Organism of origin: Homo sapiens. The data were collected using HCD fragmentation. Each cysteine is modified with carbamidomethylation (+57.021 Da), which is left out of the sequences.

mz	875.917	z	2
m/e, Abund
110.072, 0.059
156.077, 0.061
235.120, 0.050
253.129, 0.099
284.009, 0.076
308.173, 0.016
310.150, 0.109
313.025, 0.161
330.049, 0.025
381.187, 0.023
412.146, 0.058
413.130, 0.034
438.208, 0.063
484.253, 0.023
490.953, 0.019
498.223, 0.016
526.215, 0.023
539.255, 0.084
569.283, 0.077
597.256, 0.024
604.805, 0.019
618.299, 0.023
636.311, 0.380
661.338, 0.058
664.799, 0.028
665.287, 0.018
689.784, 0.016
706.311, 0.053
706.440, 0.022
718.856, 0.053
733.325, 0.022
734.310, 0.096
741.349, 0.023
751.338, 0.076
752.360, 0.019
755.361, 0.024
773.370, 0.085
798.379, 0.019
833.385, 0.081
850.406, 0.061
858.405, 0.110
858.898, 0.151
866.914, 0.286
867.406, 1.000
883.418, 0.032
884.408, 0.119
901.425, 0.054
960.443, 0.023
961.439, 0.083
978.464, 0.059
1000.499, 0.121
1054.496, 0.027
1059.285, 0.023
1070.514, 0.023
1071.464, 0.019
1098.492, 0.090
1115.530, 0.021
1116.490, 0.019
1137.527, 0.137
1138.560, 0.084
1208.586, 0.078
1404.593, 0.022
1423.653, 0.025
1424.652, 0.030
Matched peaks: 156.077: y1; 253.129: y2; 310.150: y3; 381.187: y4; 438.208: y5; 539.255: y6; 636.311: y7; 773.370: y8; 901.425: y9; 1000.499: y10; 569.283: y11^2; 1208.586: y12; 604.805: y12^2; 661.338: y13^2; 718.856: y14^2; 751.338: b7; 850.406: b8; 978.464: b9; 1115.530: b10; 798.379: b16^2; 235.120: y2-H2O; 618.299: y7-H2O; 755.361: y8-H2O; 883.418: y9-H2O; 884.408: y9-NH3; 412.146: b4-H2O; 413.130: b4-NH3; 526.215: b5-NH3; 597.256: b6-NH3; 733.325: b7-H2O; 734.310: b7-NH3; 833.385: b8-NH3; 960.443: b9-H2O; 961.439: b9-NH3; 1098.492: b10-NH3; 1423.653: b14-H2O; 1424.652: b14-NH3; 741.349: b15-NH3^2; 866.914: precursor-H2O^2; 867.406: precursor-NH3^2; 308.173: int(AHV); 110.072: immonium H
Proposed sequence: QGEDLAHVQHPTGAGPH
Certainty: almost certain, 99%
Mods: none | Theoretical neutral mass: 1749.8183 Da | Bonds covered: 14 of 16 | Source protein: Transmembrane protein 51 (TMEM51, Q9NW97) | Residues: 93-109 | Order not shown by the fragments: Q1-E3